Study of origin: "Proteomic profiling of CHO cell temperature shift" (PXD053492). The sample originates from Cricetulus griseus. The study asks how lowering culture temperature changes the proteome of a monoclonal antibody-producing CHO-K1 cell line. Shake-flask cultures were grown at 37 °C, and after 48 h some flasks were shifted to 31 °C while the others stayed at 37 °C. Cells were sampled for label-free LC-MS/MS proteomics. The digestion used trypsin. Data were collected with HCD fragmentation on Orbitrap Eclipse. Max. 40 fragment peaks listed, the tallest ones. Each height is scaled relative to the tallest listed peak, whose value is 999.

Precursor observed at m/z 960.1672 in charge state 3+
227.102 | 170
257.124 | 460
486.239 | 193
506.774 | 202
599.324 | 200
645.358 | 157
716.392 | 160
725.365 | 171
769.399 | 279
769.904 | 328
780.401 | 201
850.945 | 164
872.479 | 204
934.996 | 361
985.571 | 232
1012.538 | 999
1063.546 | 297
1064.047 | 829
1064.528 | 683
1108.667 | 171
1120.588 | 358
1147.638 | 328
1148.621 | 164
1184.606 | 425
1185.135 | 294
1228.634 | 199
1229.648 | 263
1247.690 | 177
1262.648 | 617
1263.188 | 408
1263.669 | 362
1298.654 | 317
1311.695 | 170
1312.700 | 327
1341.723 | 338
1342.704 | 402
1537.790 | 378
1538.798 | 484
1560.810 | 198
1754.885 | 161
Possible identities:
#1 AGQVGVQLPEVQLPEGELPAQAAAGADLK with a sodium ion in place of a proton (+21.982 Da); the site is not settled (low, 40%)
Peak annotations: b(3) at 257.124, y(11)^2+ at 506.774, y(7) at 645.358, y(8) at 716.392, y(16)^2+ at 769.399, y(16)^2+ M+1 at 769.904, y(11) at 1012.538, y(21)^2+ at 1063.546, b(12) at 1228.634, b(12) M+1 at 1229.648, y(14) at 1311.695, b(13) at 1341.723, y(16) at 1537.790, y(16) M+1 at 1538.798